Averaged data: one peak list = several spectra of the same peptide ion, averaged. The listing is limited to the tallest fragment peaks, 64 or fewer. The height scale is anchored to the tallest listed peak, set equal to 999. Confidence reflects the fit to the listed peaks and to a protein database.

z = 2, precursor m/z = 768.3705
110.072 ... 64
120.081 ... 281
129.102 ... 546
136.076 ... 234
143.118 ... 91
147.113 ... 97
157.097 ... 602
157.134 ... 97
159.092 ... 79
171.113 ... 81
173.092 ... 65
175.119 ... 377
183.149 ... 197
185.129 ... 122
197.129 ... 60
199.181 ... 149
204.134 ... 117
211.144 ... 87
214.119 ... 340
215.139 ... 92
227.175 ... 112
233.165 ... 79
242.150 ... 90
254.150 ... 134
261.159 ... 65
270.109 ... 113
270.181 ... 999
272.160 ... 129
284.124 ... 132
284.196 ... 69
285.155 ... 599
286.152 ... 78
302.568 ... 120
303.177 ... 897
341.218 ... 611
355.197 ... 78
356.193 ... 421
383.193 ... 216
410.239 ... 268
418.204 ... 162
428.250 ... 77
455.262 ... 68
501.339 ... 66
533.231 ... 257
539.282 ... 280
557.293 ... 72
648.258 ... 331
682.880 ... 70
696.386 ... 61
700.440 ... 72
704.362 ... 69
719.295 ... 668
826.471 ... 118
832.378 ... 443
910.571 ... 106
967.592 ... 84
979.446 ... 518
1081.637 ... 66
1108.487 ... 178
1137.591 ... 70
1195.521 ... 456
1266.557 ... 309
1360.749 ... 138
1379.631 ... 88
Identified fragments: 175.119 -> y1 +R, 303.177 -> y2 +Q, 418.204 -> y3 +D, 533.231 -> y4 +D, 648.258 -> y5 +D, 719.295 -> y6 +A, 832.378 -> y7 +L, 979.446 -> y8 +F, 1108.487 -> y9 +E, 1195.521 -> y10 +S, 1266.557 -> y11 +A, 1379.631 -> y12 +I, 157.097 -> b1 +[+43.0058]-I, 270.181 -> b2 +I, 341.218 -> b3 +A, 428.250 -> b4 +S, 557.293 -> b5 +E, 704.362 -> b6 +F, 286.152 -> y2-NH3, 410.239 -> b4-H2O, 539.282 -> b5-H2O, 129.102 -> a1, 157.134 -> internal IA-CO, 185.129 -> internal IA, 233.165 -> internal FL-CO, 254.150 -> internal IAS-H2O, 261.159 -> internal FL, 272.160 -> internal IAS, 120.081 -> imm F
Best candidate: [+43.0058]-IIASEFLADDDQR - 99%
Modified residues: carbamylation on the N-terminus | Molecular formula: C65H102N18O25 | Calculated monoisotopic mass: 1534.7264 Da | Matched intensity: 67% | Cleavages seen: 12 of 12 | Source protein: Aldose 1-epimerase (galM, P0A9C3) | Location: 227-239

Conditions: The biological material was derived from Escherichia coli. MS2 fragmentation method: HCD.